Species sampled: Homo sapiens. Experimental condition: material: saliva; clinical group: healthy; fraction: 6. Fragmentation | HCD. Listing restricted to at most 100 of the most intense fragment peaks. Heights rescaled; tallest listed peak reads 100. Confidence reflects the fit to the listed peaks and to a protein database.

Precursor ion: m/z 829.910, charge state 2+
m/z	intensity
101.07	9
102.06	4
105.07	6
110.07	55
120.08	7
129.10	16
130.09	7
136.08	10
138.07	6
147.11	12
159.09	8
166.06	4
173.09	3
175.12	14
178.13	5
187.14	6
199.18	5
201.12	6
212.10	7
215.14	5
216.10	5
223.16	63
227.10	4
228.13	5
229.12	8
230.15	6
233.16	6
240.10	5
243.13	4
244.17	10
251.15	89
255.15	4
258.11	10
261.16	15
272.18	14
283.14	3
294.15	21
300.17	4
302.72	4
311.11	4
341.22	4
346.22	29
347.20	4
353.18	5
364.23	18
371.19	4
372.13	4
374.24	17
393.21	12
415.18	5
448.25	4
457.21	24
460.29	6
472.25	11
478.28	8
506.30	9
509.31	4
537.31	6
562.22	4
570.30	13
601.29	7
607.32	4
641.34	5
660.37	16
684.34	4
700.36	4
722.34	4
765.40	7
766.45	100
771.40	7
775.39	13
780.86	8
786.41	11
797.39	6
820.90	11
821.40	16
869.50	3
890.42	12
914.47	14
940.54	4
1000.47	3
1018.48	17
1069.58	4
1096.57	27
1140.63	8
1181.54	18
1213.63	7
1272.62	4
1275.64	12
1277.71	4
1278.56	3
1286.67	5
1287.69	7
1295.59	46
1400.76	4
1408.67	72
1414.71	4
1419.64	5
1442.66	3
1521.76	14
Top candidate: HLINYQDDAELATR
P(correct): 0.99
PTMs: none; Formula: C71H111N21O25; Matched intensity: 48%; Protein: Junction plakoglobin (JUP, P14923); Residues: 129-142; Organism: Homo sapiens; Neutral mass: 1657.805 Da; Order not fixed by the main ion series: A9-E10, A12-T13
Marked peaks: 101.07 [imm Q], 102.06 [imm E], 110.07 [imm H], 136.08 [imm Y], 173.09 [int(AT)], 175.12 [y1], 215.14 [int(EL-CO)], 223.16 [a2], 228.13 [int(IN)], 243.13 [int(EL)], 251.15 [b2], 341.22 [int(LIN)], 346.22 [b3-H2O], 347.20 [y3], 364.23 [b3], 460.29 [y4], 478.28 [b4], 641.34 [b5], 660.37 [y6], 775.39 [y7], 820.90 [prec-H2O++], 821.40 [prec-NH3++], 890.42 [y8], 1000.47 [y9-H2O], 1018.48 [y9], 1181.54 [y10], 1278.56 [y11-NH3], 1295.59 [y11], 1408.67 [y12], 1521.76 [y13]